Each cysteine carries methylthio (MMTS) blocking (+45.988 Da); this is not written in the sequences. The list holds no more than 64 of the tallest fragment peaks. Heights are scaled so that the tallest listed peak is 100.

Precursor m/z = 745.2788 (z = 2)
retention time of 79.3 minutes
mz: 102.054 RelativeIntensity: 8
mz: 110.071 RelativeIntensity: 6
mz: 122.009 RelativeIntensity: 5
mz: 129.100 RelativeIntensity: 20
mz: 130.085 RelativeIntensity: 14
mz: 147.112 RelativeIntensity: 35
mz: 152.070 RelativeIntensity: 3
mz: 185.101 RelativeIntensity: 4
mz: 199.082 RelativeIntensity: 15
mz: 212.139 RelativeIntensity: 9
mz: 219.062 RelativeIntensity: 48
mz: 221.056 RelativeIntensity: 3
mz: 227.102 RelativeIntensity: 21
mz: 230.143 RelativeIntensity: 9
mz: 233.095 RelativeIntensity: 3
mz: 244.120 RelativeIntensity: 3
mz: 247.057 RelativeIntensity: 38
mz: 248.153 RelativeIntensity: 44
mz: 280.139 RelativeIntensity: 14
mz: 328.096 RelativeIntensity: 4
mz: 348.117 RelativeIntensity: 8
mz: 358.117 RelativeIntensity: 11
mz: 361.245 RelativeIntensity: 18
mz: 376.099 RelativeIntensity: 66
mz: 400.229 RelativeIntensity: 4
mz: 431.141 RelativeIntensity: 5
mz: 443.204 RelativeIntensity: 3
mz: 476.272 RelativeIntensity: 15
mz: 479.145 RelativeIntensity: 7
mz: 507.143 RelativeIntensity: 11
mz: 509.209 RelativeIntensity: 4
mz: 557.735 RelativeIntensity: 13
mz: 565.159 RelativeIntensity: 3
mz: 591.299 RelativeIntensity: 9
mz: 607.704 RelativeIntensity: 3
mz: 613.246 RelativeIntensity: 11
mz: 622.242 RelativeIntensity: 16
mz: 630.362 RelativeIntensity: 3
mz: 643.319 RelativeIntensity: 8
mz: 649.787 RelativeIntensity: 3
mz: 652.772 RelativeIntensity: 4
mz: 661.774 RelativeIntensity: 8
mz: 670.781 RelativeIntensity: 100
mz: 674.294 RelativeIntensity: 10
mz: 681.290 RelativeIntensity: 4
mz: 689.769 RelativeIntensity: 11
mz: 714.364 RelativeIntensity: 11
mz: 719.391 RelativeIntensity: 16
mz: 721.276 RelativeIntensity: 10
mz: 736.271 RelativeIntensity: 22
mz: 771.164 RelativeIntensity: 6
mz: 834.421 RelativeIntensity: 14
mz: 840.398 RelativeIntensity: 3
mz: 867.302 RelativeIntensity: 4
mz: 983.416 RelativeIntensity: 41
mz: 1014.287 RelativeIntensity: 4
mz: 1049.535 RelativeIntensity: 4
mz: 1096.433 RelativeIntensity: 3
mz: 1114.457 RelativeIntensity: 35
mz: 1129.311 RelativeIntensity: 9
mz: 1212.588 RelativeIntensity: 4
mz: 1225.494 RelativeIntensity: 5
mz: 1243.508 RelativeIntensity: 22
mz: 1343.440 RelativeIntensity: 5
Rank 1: CPEMCDKDDLTK (prob. 0.99)
Calculated monoisotopic mass: 1488.5427 Da; Precursor error: +0.2 ppm; Matched intensity: 71%; From protein: Sushi domain-containing protein (HPBE_LOCUS4422, A0A183FDR1); Location: 145-156; Species: Heligmosomoides polygyrus; Neutral mass: 1488.543 Da; Order taken from the database: L10-T11
Identified fragments:
y(1) 147.112
y(3) 361.245
y(4) 476.272
y(5) 591.299
y(6) 719.391
y(7) 834.421
y(8) 983.416
y(9) 1114.457
y(9) 2+ 557.735
y(10) 1243.508
y(11) 2+ 670.781
b(2) 247.057
b(3) 376.099
b(4) 507.143
b(6) 771.164
b(8) 1014.287
b(9) 1129.311
b(9) 2+ 565.159
b(11) 1343.440
y(1)-H2O 129.100
y(1)-NH3 130.085
y(10)-H2O 1225.494
y(10)-H2O 2+ 613.246
y(11)-H2O 2+ 661.774
a(1) 122.009
a(2) 219.062
a(4) 479.145
precursor-H2O 2+ 736.271
int(PE) 227.102
imm(E) 102.054

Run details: The sample analysed here came from Heligmosomoides polygyrus bakeri. Conditions of this sample: material: excretory-secretory products; time: L4 stage (6 days post infection). The protease used was trypsin. The instrument used was LTQ Orbitrap Elite.